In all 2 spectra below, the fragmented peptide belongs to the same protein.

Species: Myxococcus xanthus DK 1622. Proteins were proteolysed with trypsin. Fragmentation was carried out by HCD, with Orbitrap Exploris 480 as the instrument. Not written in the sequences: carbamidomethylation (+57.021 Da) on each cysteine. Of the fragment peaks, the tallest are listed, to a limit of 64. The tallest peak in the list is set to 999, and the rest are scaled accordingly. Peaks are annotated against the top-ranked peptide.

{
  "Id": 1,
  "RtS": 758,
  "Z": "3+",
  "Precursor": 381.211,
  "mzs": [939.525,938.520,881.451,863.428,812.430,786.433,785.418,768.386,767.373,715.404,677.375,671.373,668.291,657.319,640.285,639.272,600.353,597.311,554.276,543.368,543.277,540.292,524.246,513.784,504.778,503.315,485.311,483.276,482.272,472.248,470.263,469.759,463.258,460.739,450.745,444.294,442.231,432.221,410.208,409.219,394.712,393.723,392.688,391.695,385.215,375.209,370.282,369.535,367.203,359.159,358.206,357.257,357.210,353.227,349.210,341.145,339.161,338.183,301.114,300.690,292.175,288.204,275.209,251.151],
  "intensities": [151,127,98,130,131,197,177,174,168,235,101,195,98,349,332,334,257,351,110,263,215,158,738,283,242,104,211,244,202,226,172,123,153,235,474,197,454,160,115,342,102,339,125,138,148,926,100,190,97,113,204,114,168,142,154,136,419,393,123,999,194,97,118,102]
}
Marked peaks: 357.257 (y3 +LKP), 300.690 (y5(2+) +DK), 715.404 (y6 +D), 358.206 (y6(2+)), 786.433 (y7 +A), 393.723 (y7(2+)), 450.745 (y8(2+) +N), 513.784 (b9(2+)), 292.175 (y5-NH3(2+)), 385.215 (y7-NH3(2+)), 442.231 (y8-NH3(2+)), 338.183 (b3-H2O), 339.161 (b3-NH3), 409.219 (b4-H2O), 410.208 (b4-NH3), 524.246 (b5-H2O), 639.272 (b6-H2O), 767.373 (b7-H2O), 881.451 (b8-NH3), 504.778 (b9-H2O(2+)), 375.209 (parent-H2O(3+)), 301.114 (int. NAD), 359.159 (int. DDK), 370.282 (int. KLK), 485.311 (int. DKLK)
Call: QINADDKLKP
Estimated confidence: firm, 99%
Other possibilities: none close

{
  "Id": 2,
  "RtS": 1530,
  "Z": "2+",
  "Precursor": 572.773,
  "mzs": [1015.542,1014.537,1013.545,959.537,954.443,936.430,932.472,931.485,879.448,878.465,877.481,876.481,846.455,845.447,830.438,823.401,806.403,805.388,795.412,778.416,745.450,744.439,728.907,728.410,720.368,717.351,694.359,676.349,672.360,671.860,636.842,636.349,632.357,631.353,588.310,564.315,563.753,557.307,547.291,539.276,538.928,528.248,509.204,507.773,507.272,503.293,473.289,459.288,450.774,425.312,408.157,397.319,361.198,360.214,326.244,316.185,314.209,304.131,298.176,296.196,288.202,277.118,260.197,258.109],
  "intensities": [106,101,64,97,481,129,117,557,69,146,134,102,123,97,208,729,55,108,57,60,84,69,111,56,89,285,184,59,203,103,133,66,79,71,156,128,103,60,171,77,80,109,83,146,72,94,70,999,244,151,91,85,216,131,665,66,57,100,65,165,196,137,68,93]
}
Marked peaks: 547.291 (b5), 694.359 (b6 +F), 823.401 (b7 +E), 954.443 (b8 +M), 528.248 (b9(2+) +T), 304.131 (y3-H2O), 298.176 (b3-NH3), 676.349 (b6-H2O), 805.388 (b7-H2O), 936.430 (b8-H2O), 795.412 (a7), 408.157 (int. MFE), 509.204 (int. TMFE)
Call: KSVTMFEMTA
Estimated confidence: firm, 99%
Other possibilities: none close

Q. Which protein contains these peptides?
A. DNA topoisomerase domain protein (MXAN_1532, Q1DC39).

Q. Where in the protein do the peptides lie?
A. QINADDKLKP (74-83), KSVTMFEMTA (89-98).

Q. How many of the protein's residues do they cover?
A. Coverage = 20/105 residues = 19%.